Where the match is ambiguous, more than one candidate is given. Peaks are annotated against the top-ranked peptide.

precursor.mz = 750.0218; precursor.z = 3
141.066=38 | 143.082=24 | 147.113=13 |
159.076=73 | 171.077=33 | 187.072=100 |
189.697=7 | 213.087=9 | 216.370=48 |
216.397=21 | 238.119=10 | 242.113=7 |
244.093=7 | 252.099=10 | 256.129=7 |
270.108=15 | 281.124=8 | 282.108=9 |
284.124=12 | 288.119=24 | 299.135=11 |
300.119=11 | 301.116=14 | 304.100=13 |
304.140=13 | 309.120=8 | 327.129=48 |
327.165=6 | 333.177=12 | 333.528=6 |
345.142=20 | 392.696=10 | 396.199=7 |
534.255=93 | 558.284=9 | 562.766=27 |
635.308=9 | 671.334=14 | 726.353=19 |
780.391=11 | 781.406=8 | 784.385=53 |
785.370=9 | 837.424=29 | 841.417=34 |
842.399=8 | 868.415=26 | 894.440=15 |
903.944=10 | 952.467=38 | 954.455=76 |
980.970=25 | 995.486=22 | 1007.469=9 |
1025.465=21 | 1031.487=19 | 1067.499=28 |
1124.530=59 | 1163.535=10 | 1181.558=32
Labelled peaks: 147.113 [y1 +K]; 333.177 [y3 +GE]; 558.284 [y6 +GPA]; 671.334 [y7 +P(ox)]; 784.385 [y8 +P(ox)]; 392.696 [y8^2+]; 841.417 [y9 +G]; 954.455 [y10 +P(ox)]; 1067.499 [y11 +P(ox)]; 534.255 [y11^2+]; 868.415 [y18^2+]; 903.944 [y19^2+ +A]; 952.467 [y20^2+ +P]; 980.970 [y21^2+ +G]; 1031.487 [y22^2+ +T]; 187.072 [b2 +GE]; 288.119 [b3 +T]; 345.142 [b4 +G]; 726.353 [b8]; 1025.465 [b11 +P(ox)GE]; 1124.530 [b12 +V]; 562.766 [b12^2+]; 1181.558 [b13 +G]; 327.165 [y7-H2O^2+]; 270.108 [b3-H2O]; 327.129 [b4-H2O]; 1007.469 [b11-H2O]; 1163.535 [b13-H2O]; 159.076 [a2]; 143.082 [int P(ox)G-CO]; 171.077 [int P(ox)G]; 238.119 [int TGP-H2O]; 256.129 [int TGP]; 282.108 [int P(ox)GE-H2O]; 284.124 [int GP(ox)P(ox)]; 300.119 [int P(ox)GE]
Interpretation: GETGPAGRP(ox)GEVGP(ox)P(ox)GP(ox)P(ox)GPAGEK
Assignment confidence: 0.70
Measured neutral mass: 2247.044 Da

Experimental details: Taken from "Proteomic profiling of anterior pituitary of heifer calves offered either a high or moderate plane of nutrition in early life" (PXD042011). Sample organism: Bos taurus. Experimental condition: material: anterior pituitary; time: 21 weeks of age. Digest: trypsin. Fragmentation was carried out by HCD, with Q Exactive HF as the instrument.